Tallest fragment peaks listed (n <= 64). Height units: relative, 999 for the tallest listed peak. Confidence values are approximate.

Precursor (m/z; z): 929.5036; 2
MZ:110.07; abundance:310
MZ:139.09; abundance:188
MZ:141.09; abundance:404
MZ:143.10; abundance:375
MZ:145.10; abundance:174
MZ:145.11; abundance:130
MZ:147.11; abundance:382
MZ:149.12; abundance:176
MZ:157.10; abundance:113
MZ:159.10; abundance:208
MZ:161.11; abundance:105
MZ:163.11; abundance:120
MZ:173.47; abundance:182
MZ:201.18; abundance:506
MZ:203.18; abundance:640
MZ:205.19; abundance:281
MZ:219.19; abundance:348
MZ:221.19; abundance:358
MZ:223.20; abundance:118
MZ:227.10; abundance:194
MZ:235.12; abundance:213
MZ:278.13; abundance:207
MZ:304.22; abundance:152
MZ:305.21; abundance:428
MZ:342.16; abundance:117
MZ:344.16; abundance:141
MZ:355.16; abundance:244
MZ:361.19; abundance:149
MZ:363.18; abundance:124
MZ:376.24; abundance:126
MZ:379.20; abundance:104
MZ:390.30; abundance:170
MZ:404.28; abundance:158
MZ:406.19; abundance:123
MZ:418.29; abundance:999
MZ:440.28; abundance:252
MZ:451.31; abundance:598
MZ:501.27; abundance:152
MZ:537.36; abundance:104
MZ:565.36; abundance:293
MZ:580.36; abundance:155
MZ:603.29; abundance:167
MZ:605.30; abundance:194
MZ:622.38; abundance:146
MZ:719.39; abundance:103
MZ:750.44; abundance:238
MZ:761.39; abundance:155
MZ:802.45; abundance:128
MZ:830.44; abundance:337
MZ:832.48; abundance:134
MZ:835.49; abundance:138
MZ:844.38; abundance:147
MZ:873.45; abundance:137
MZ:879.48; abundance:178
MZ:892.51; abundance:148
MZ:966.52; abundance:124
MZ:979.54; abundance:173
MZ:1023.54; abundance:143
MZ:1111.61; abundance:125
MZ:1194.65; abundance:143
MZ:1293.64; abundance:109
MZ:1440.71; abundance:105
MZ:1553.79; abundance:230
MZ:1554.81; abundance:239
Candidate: [iTRAQ8plex]-LFGQESGPSAEK[iTRAQ8plex], 0.99
Modified residues: an iTRAQ 8-plex tag on the N-terminus and an iTRAQ 8-plex tag on K12; Theoretical neutral mass: 1857.0094 Da; Error: -9.0 ppm; Cleavages seen: 9 of 11; Species: Sus scrofa
Identified fragments:
  390.30 a1
  418.29 b1
  451.31 y1
  537.36 a2
  565.36 b2
  580.36 y2
  622.38 b3
  750.44 b4
  835.49 y5
  879.48 b5
  892.51 y6
  966.52 b6
  979.54 y7
  1023.54 b7
  1293.64 y10
  1440.71 y11

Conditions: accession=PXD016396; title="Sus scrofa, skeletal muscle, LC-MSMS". Organism: Sus scrofa domesticus. Muscle lysed in SDS/urea buffer with PMSF, reduced with TCEP, alkylated with iodoacetamide, trypsin digested, iTRAQ 8-plex labelled, pooled and fractionated; nano-LC-MS/MS on an Orbitrap instrument. Conditions of this sample: run type: fraction series; strain: Duroc x Landrace x Large White crossbred; material: longissimus dorsi skeletal muscle; multiplexed diets: control (1.31% lysine), lysine deficiency (0.83% lysine), lysine rescue, pooled reference; fraction: 10. Cleaved with trypsin. Spectra from Orbitrap Fusion, fragmentation method HCD.